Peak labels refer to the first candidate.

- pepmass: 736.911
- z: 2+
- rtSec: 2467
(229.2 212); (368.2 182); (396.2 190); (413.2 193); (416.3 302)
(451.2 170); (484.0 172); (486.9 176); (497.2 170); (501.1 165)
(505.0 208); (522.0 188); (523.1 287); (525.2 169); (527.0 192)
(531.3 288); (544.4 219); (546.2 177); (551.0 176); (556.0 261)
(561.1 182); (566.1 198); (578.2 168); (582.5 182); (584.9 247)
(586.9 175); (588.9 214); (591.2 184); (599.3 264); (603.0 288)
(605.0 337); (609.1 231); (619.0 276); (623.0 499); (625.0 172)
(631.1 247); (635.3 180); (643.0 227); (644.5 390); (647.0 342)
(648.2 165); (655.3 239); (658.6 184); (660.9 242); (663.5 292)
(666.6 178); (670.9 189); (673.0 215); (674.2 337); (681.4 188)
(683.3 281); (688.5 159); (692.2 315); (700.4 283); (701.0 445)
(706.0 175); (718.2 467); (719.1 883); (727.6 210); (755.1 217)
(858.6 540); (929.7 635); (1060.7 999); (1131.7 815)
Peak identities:
  416.3 y4
  531.3 y5 +D
  644.5 y6 +L
  858.6 y8 +TI
  929.7 y9 +A
  1060.7 y10 +M
  1131.7 y11 +A
  623.0 y12++ +L
  229.2 b3 +GGN
  413.2 b5 +LA
  544.4 b6 +M
  396.2 b5-NH3
What it could be:
1) GGNLAMATILDGIVK	99%
Modified residues: none
Elemental formula: C64H113N17O20S
Explained intensity: 30%
Measured neutral mass: 1471.807 Da

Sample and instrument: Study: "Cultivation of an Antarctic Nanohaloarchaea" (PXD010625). Experimental condition: run type: fraction series; organism: Candidatus Nanohaloarchaeum antarcticus with Halorubrum lacusprofundi (enrichment co-culture); material: cells (whole cell protein extract); extract: SDS-PAGE gel slice, in-gel trypsin digest; fraction: gel slice 175-315 kDa. Peptides were produced with trypsin as the protease. Data were collected on Orbitrap Fusion Lumos. Fragment tolerance: 0.5 m/z.